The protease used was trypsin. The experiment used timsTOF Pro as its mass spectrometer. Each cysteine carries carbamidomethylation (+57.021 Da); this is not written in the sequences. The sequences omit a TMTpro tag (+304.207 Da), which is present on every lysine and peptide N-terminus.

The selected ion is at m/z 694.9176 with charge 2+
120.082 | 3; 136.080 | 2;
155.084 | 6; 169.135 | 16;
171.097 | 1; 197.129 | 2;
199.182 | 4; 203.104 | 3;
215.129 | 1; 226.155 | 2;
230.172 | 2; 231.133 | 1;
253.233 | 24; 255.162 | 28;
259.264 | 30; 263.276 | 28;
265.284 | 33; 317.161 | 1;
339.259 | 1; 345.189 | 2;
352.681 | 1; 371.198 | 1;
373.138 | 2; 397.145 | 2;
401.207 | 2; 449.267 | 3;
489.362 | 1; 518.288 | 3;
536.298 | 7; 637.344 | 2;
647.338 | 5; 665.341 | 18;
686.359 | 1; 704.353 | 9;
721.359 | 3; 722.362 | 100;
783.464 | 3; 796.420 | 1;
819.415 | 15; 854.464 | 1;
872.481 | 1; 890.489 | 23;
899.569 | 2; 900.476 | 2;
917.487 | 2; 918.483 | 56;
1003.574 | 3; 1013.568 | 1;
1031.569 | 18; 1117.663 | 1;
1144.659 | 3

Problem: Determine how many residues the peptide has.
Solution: 11 amino acid residues.

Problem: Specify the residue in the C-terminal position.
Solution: Leucine or isoleucine (L/I).

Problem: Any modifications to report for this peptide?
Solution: No.

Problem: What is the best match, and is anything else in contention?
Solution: SGSEGPVLLLL (99%)

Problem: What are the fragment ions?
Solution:
  169.135 int. PV-CO
  197.129 int. PV
  449.267 b(2)
  518.288 b(3)-H2O
  536.298 b(3)
  637.344 a(4)
  665.341 b(4)
  704.353 b(5)-H2O
  722.362 b(5)
  819.415 b(6)
  890.489 a(7)
  900.476 b(7)-H2O
  918.483 b(7)
  1003.574 a(8)
  1031.569 b(8)
  1144.659 b(9)